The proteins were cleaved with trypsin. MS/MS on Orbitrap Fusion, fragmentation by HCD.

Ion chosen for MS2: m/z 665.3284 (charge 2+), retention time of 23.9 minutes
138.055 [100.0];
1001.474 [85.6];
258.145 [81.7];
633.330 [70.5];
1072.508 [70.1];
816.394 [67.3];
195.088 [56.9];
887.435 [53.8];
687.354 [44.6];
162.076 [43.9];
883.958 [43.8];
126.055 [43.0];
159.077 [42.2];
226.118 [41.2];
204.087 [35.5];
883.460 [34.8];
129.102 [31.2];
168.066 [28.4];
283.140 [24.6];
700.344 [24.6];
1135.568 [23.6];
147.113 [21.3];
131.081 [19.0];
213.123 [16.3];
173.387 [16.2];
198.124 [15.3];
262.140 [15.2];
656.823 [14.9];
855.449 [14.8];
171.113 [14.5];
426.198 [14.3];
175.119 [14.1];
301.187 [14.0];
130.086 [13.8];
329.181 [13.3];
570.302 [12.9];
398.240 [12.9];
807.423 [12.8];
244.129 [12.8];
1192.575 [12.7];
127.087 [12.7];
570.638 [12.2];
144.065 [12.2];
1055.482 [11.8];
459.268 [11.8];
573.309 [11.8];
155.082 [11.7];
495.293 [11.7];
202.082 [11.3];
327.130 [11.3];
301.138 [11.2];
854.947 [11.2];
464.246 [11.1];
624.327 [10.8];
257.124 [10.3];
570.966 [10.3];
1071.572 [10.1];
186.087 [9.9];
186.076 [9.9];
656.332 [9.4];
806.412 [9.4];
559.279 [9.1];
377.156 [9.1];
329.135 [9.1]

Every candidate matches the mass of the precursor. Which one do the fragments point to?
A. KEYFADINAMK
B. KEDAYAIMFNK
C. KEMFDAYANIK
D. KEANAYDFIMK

Candidate D.

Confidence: very strong, 99%
Peak identities: 147.113 (y1), 816.394 (y6), 887.435 (y7), 1001.474 (y8), 1072.508 (y9), 258.145 (b2), 329.181 (b3), 129.102 (y1-H2O), 130.086 (y1-NH3), 1055.482 (y9-NH3), 426.198 (b4-NH3), 301.187 (a3), 257.124 (int(ANA))